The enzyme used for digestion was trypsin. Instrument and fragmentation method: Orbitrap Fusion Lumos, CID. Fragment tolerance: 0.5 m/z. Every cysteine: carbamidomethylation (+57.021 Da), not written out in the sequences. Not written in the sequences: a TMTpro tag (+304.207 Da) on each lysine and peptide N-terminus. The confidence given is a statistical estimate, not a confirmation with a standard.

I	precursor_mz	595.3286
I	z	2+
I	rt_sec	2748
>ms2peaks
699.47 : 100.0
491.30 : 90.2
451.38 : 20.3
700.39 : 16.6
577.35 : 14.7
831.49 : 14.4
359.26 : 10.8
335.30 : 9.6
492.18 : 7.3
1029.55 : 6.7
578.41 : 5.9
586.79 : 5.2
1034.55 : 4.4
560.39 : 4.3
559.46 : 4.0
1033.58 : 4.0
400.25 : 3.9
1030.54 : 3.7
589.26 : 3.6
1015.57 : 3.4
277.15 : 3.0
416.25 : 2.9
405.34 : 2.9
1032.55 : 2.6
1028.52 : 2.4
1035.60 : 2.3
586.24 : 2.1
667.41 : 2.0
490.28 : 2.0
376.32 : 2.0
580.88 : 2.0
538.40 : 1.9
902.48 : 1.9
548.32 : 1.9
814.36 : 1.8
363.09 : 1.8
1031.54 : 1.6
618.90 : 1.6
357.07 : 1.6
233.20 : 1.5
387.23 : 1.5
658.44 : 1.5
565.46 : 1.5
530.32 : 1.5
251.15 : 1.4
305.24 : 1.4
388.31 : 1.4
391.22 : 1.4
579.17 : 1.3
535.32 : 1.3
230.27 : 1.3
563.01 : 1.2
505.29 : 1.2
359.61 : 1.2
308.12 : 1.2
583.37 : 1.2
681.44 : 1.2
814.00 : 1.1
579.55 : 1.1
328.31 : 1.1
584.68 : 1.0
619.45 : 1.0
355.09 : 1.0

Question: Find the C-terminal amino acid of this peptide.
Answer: Arginine (R)

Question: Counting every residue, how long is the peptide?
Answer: It has 8 residues.

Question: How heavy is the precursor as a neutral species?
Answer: It comes to 1188.643 Da, via (m/z − 1.00728) × 2.

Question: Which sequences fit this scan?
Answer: ADPQDALR
Confidence in the match: fairly confident

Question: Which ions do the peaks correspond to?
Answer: y6 699.47 | b2 491.30 | y6 iso1 700.39 | b5 831.49 | y3 359.26 | b2 iso1 492.18 | a3 560.39 | b7 1015.57

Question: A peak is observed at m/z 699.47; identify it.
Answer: Assignment for m/z 699.47: y6, i.e. the last 6 residues (PQDALR), charge 1+.

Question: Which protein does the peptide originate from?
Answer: Geranylgeranyl transferase type-2 subunit alpha (RABGGTA, Q92696), residues 239 to 246.